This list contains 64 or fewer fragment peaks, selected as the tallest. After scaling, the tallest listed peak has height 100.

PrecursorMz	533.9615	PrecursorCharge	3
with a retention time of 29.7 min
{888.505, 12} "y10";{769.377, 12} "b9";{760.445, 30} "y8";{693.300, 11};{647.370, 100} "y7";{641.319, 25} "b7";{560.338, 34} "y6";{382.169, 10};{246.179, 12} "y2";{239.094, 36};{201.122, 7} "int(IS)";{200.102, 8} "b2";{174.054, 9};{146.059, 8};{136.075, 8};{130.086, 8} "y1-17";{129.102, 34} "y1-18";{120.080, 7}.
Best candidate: QAIEAGAAGAISGSAVVK (90%)
Modified residues: none
Elemental formula: C68H118N20O24
Mass error: -0.1 ppm
Share of listed intensity explained: 76%
Taxon: Vibrio cholerae
Measured neutral mass: 1598.863 Da
Residues the ladder does not order: Q1-A2, I3-A7, G13-V16, V17-K18

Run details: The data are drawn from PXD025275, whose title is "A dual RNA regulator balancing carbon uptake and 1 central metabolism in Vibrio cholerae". The sample was prepared from Vibrio cholerae O1 biovar El Tor str. N16961. Anti-FLAG co-immunoprecipitation from mid-log LB cultures; SP3 cleanup, reduction, alkylation, trypsin digestion; nanoLC on Acclaim PepMap C18 (50 cm) coupled to Q Exactive Plus; Proteome Discoverer SequestHT search. Sample conditions: material: cell lysate immunoprecipitate; genotype: wild type with SPA-tagged vcdP over-expression plasmid; treatment: anti-FLAG pull-down; medium: LB; time: mid-log phase. Proteins were cut into peptides with trypsin. Precursors were fragmented using HCD; instrument: Q Exactive Plus.